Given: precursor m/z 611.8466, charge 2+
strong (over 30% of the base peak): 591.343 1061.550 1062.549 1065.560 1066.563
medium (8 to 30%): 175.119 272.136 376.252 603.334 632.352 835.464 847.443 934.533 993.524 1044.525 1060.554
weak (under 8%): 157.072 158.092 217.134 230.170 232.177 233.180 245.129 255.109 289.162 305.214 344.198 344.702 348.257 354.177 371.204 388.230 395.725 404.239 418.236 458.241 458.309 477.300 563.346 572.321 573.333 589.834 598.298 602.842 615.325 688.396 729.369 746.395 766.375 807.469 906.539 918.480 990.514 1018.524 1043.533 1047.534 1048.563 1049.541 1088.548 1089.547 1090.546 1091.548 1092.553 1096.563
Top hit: [TMTpro]-ATNPFVNR
Probability: 99%
Close rivals: none in contention
Elemental formula: C48[13C]7H88N14[15N]2O15; Intensity explained: 30%; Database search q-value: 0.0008; Residues whose order the peaks leave open: none
Assigned peaks:
- y1, 175.119
- y2, 289.162
- y3, 388.230
- y5, 632.352
- y6, 746.395
- y7, 847.443
- b1, 376.252
- b2, 477.300
- b3, 591.343
- b4, 688.396
- b5, 835.464
- b6, 934.533
- y1-17, 158.092
- y2-17, 272.136
- y3-17, 371.204
- y5-17, 615.325
- y6-17, 729.369
- b3-18, 573.333
- a1, 348.257
- a3, 563.346
- a5, 807.469
- a6, 906.539
- p-18^2, 602.842
- p-17^2, 603.334
- int(PFV), 344.198
- int(NPFV), 458.241
- whole tag, 305.214

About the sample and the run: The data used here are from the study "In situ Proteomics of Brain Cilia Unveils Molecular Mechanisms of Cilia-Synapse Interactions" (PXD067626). Organism: Mus musculus. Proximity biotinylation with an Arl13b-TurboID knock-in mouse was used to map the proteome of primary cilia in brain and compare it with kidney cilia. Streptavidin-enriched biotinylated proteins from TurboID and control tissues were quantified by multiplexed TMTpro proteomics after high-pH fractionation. Sample details: extract: streptavidin-enriched biotinylated proteins; fraction: fraction 9. The sample was digested using trypsin. The technique used to fragment the peptides was HCD.